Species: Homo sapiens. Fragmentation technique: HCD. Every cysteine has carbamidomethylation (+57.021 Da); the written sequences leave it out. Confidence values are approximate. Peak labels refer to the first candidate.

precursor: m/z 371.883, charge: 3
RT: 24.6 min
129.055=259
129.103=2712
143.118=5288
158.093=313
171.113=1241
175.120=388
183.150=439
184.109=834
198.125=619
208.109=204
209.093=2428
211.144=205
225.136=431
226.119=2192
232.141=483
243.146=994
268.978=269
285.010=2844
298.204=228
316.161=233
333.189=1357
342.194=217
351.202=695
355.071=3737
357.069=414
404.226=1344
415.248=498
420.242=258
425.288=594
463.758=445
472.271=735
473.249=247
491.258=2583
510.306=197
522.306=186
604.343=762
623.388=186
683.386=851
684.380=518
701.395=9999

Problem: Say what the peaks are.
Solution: 143.118 = a2 | 158.093 = y1-NH3 | 171.113 = b2 | 175.120 = y1 | 183.150 = internal-PL-CO | 198.125 = b4-H2O^2 | 211.144 = internal-PL | 232.141 = y2 | 243.146 = internal-NK | 316.161 = y3-NH3 | 333.189 = y3 | 342.194 = y7-H2O^2 | 351.202 = y7^2 | 404.226 = y4 | 415.248 = y8^2 | 463.758 = y9-NH3^2 | 472.271 = y9^2 | 473.249 = y5-H2O | 491.258 = y5 | 510.306 = b5 | 604.343 = y6 | 623.388 = b6 | 683.386 = y7-H2O | 701.395 = y7

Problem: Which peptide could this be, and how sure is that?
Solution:
1) AVNKPLSATGR | 0.99

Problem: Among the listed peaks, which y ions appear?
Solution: y1, y2, y3, y4, y5, y6, y7, y8 and y9.

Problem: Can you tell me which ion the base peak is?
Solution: mz=701.395; ion=y7; description=the last 7 residues (PLSATGR), charge 1+

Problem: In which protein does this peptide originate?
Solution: Sister chromatid cohesion protein PDS5 homolog A (PDS5A, Q29RF7), residues 1143 to 1153.

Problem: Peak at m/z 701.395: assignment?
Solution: m/z 701.395 is labelled y7, which refers to the last 7 residues (PLSATGR), charge 1+.